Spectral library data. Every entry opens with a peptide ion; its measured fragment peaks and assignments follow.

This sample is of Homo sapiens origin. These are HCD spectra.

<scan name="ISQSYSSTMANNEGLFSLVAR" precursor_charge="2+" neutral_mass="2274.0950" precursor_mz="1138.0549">
<mz>101.071 129.102 131.264 136.076 175.120 183.113 190.050 198.088 201.124 216.098 230.113 246.156 251.104 268.089 285.119 303.130 311.172 345.223 346.177 398.203 407.156 408.292 410.304 411.866 416.213 420.187 426.298 428.315 440.229 444.311 446.327 448.182 455.174 455.253 458.309 462.323 464.336 466.197 525.314 529.367 531.377 535.215 545.253 545.338 551.280 553.312 559.363 577.369 593.355 595.376 611.374 613.387 629.376 631.398 651.366 653.378 692.411 709.394 716.373 756.462 805.483 818.352 862.514 874.393 991.558 1009.595 1105.601 1106.579 1219.641 1290.677 1421.721 1422.701 1522.773 1523.756 1559.939 1609.788 1642.836 1643.818 1696.836 1698.848 1859.859 1860.917 1946.903 2146.815</mz>
<abundance>38 6 4 11 28 6 22 7 8 23 9 28 6 5 10 7 9 23 5 19 5 4 41 4 11 5 11 54 22 63 53 7 5 5 5 26 68 5 5 6 5 5 5 34 5 24 5 36 6 48 91 73 11 97 30 20 26 5 18 18 5 5 49 7 16 22 26 20 45 100 59 39 39 28 7 58 32 30 67 8 20 8 20 6</abundance>
<assignment>"Imm-Q" "" "" "Imm-Y" "y1" "b2-H2O" "" "" "b2" "" "" "y2" "" "" "internal SQS-H2O" "internal SQS" "b3-H2O" "y3" "" "b4-H2O" "internal SSTM" "" "" "" "b4" "" "" "" "" "" "" "" "" "" "y4" "" "" "internal SQSY" "" "" "" "" "" "y5" "" "y10++" "" "" "" "" "" "" "" "" "" "" "y6" "" "" "" "y7" "" "y8" "" "y9" "" "y10" "" "y11" "y12" "y13" "" "y14" "" "" "y15" "" "" "y16" "" "" "" "y18" ""</assignment>
</scan>
Confidence in the match: 99%

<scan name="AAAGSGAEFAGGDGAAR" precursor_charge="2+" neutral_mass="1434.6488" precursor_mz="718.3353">
<mz>115.087 129.066 129.103 143.082 145.061 155.082 169.098 171.077 173.093 175.120 184.073 198.089 200.104 201.088 214.120 216.098 226.121 228.099 240.136 242.115 243.146 245.126 246.158 255.110 258.109 269.126 271.142 273.121 283.141 287.137 295.140 298.154 299.137 312.168 313.153 316.163 326.149 330.179 340.163 342.181 344.159 345.140 358.175 366.142 370.174 374.217 384.153 387.205 397.185 398.184 402.165 415.195 437.180 441.211 450.212 455.192 458.237 468.222 473.203 486.234 489.245 499.217 526.231 531.225 544.240 546.265 574.271 574.754 579.257 586.267 587.280 597.269 602.264 602.776 603.288 615.272 620.272 638.293 646.288 647.290 673.298 674.325 691.304 709.324 744.340 762.343 804.384 821.395 932.425 950.438 980.512 1021.476 1061.484 1078.497 1147.538 1165.529 1186.520 1204.537 1222.553 1293.580</mz>
<abundance>13 4 2 29 2 2 10 2 2 11 2 7 8 2 13 8 4 6 2 3 4 2 5 5 2 10 9 10 4 7 2 2 6 4 6 4 10 4 11 2 10 1 7 2 9 52 6 3 15 2 4 11 1 5 3 8 4 13 6 10 5 2 4 2 4 14 4 1 4 2 2 8 7 4 96 7 5 5 2 6 4 86 4 4 5 5 2 100 9 80 1 34 2 64 2 27 2 2 27 12</abundance>
<assignment>"a2" "internal AG" "" "b2" "internal GS" "" "" "" "internal AE-CO" "y1" "" "internal AGS-H2O" "internal AAG" "internal AE" "b3" "internal AGS" "" "" "" "" "a4" "" "y2" "" "internal GAE" "" "b4" "internal AGSG" "" "internal AAGS" "" "" "" "" "" "" "" "a5" "b5-H2O" "" "" "internal SGAE" "b5" "" "" "y4" "" "" "b6-H2O" "" "" "b6" "" "" "" "" "a7" "b7-H2O" "" "b7" "y5" "" "" "" "" "y6" "" "y13-NH3++" "" "y7-NH3" "a8" "b8-H2O" "" "y14-H2O++" "y7" "b8" "" "y15-H2O++" "" "" "" "y8" "" "prec-H2O++" "b9-H2O" "b9" "" "y9" "y10-H2O" "y10" "" "y11" "" "y12" "" "y13" "" "y14-H2O" "y14" "y15"</assignment>
</scan>
Confidence in the match: 99%

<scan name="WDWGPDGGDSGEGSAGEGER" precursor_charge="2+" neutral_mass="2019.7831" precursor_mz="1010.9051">
<mz>110.072 155.613 159.093 175.120 179.933 181.532 189.562 243.110 285.089 285.674 299.394 302.116 317.594 328.144 361.183 365.107 405.819 456.184 545.216 547.249 586.619 588.445 618.289 653.395 729.792 738.799 758.300 762.342 767.311 778.918 843.425 860.354 860.841 875.380 891.389 948.402 1001.950 1002.400 1035.438 1036.458 1077.610 1150.473 1207.486 1264.507 1309.660 1379.547 1476.590 1533.603 1956.711</mz>
<abundance>7 4 65 8 5 4 4 6 8 6 6 26 5 7 14 7 12 7 26 26 7 6 12 8 8 100 10 38 71 27 25 65 42 7 9 30 9 24 65 12 78 14 13 61 9 13 56 42 8</abundance>
<assignment>"" "" "Imm-W" "y1" "" "" "" "" "" "" "" "b2" "" "" "y3" "" "" "" "b4" "y5" "" "" "y6" "" "y16-H2O++" "y16++" "y17-H2O++" "y8" "y17++" "" "" "y18++" "" "" "y9" "y10" "" "prec-NH3++" "y11" "" "" "y12" "y13" "y14" "" "y15" "y16" "y17" ""</assignment>
</scan>
Confidence in the match: 99%